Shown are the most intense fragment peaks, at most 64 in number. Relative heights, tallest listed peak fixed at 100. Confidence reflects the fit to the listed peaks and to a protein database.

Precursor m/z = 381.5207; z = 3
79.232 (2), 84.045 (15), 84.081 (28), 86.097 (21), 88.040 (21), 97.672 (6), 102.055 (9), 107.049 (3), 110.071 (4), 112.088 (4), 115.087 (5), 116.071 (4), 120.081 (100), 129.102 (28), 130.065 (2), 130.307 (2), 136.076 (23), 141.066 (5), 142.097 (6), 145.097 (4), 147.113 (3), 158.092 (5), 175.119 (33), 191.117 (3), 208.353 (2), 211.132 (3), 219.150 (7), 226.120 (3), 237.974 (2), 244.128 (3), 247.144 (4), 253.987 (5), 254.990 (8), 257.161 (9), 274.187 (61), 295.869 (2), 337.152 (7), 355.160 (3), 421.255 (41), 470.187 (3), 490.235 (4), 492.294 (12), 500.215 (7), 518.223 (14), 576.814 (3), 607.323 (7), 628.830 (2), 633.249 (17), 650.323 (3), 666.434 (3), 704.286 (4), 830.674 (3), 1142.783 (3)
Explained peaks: imm F at 120.081 | y2 at 274.187 | y3 at 421.255 | y1 at 175.119 | imm K-NH3 at 84.081 | imm Y at 136.076 | imm D at 88.040 | b5-H2O at 633.249 | imm E-H2O at 84.045 | b4-H2O at 518.223 | y4 at 492.294 | y2-NH3 at 257.161 | a1 at 102.055 | internal FV-CO at 219.150 | y5 at 607.323 | y1-NH3 at 158.092 | internal FV at 247.144 | b6-H2O at 704.286 | imm R-NH3 at 112.088 | internal DK at 244.128 | b3-H2O at 355.160 | y3²⁺ at 211.132
Best candidate: EDKYDAFVR
Confidence: confident, 99%
Calculated mass: 1141.5404 Da
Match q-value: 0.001
Source protein: Large ribosomal subunit protein uL3m (LtaPh_2900300, A0A640KS05)
Neutral mass: 1141.540 Da

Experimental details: The study covers Leishmania tarentolae and Trypanosoma cruzi cruzi. Digested with trypsin. Instrument = Q Exactive.